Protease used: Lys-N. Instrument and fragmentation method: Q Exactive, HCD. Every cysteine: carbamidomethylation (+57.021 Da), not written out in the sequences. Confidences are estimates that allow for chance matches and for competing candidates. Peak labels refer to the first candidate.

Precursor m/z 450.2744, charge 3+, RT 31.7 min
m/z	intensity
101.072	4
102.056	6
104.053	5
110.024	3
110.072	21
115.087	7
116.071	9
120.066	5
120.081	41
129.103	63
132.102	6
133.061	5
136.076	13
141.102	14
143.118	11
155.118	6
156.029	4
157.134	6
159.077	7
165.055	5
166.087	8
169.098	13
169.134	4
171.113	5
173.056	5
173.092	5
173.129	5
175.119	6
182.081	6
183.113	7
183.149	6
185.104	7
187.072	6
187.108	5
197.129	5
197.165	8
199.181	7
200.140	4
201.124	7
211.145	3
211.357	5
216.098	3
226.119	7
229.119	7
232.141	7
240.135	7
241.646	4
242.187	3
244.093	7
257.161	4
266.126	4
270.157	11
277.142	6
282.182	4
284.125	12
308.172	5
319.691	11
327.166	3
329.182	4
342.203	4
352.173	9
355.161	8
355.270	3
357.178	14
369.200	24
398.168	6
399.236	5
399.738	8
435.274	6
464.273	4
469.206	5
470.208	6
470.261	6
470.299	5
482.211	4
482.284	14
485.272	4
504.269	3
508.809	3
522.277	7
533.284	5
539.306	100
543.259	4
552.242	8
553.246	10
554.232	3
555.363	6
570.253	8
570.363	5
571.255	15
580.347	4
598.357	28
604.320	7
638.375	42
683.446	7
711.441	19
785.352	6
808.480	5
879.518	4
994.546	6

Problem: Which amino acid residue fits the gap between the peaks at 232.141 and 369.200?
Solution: Here the gap is 137.059, a match for histidine (H) with its residue mass of 137.059.

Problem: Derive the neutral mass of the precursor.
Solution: By the relation M = (m/z − 1.00728) × 3, M is 1347.801 Da.

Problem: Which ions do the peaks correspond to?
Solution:
mz,ion
232.14,y2
369.20,y3
185.10,y3^2+
482.28,y4
241.65,y4^2+
539.31,y5
270.16,y5^2+
638.38,y6
319.69,y6^2+
808.48,y8
879.52,y9
994.55,y10
242.19,b2
355.27,b3
470.30,b4
598.36,b6
711.44,b7
352.17,y3-NH3
464.27,y4-H2O
522.28,y5-NH3
169.13,b3-H2O^2+
580.35,b6-H2O
570.36,a6
683.45,a7
244.09,internal DAG
308.17,internal GLH
342.20,internal LID
357.18,internal IDAG
110.07,immonium H

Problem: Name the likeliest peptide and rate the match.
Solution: KLIDAGIVGLHRG
Posterior probability: 99%

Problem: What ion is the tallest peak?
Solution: That peak, m/z 539.306, is y5: the last 5 residues (GLHRG), charge 1+.

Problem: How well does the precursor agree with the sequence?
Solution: The calculated m/z is 450.2735, so the error is +2.0 ppm.